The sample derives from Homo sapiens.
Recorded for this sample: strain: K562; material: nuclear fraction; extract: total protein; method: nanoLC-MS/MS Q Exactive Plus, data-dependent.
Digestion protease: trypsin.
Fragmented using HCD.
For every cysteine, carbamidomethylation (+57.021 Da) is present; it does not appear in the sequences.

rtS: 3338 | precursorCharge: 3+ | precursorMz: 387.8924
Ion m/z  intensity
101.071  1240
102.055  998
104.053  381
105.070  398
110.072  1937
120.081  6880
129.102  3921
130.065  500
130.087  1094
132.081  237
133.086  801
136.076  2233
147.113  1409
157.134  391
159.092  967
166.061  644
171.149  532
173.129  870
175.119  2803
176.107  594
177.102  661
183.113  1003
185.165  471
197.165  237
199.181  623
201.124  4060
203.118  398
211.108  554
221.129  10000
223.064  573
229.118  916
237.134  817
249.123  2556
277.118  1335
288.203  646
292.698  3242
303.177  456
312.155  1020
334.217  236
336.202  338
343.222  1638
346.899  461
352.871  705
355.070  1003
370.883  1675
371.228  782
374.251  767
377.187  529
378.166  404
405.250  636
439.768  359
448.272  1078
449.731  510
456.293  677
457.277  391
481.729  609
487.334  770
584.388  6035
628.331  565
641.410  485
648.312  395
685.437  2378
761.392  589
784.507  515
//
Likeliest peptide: TFEVTPIRAK (0.99)
Modifications: none | Theoretical neutral mass: 1160.6554 Da | Mass error: +0.0 ppm | Precursor neutral mass: 1160.655 Da
Peaks accounted for: imm E (102.055), imm F (120.081), y(1)-H2O (129.102), y(1)-NH3 (130.087), y(1) (147.113), y(2)-NH3 (201.124), int. EV-H2O (211.108), a(2) (221.129), int. EV (229.118), b(2) (249.123), int. FE (277.118), y(5)^2 (292.698), y(6)-H2O^2 (334.217), y(6)^2 (343.222), y(3) (374.251), b(3) (378.166), y(8)-H2O^2 (448.272), y(8)^2 (457.277), y(4) (487.334), y(5) (584.388), y(6) (685.437), y(7) (784.507)